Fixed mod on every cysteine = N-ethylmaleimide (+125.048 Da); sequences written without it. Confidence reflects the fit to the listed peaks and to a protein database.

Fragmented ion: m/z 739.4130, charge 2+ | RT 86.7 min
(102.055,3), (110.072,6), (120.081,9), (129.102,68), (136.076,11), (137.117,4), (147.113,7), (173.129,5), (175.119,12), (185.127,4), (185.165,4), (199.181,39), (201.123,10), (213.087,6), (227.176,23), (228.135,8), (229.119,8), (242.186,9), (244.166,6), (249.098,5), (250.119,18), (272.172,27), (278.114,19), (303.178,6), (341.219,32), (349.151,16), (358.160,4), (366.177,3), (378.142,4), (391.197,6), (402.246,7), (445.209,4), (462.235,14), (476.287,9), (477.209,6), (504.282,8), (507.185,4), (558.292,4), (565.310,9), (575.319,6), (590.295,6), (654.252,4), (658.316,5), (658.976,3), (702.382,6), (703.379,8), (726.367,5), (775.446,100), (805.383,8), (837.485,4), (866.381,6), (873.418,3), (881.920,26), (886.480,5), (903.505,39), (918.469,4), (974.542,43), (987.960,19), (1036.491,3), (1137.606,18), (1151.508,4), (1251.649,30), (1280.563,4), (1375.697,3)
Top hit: IINYAQPIYVQR (confident)
Precursor error: +1.7 ppm
Intensity explained: 61%
Cleavages seen: 9 of 11
Order not fixed by the main ion series: P7-I8
Annotated peaks:
136.076: immonium Y
175.119: y1
199.181: a2
227.176: b2
228.135: int IN
250.119: int NY-CO
278.114: int NY
303.178: y2
341.219: b3
349.151: int NYA
391.197: int INY
402.246: y3
462.235: int INYA
476.287: a4
477.209: int NYAQ
504.282: b4
558.292: b5-NH3
565.310: y4
575.319: b5
703.379: b6
775.446: y6
886.480: y7-NH3
903.505: y7
974.542: y8
1137.606: y9
1251.649: y10

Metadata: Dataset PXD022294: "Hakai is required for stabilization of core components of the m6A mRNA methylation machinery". This one is from Drosophila melanogaster. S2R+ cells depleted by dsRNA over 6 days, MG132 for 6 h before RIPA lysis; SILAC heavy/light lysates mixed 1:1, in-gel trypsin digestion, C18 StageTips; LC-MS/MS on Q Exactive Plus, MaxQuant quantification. Experimental condition: strain: S2R+; material: cells; silac mix: Hakai knockdown (heavy) vs lacZ control knockdown (light), forward. Digestion was done with trypsin. Recorded with HCD fragmentation (instrument: Q Exactive Plus).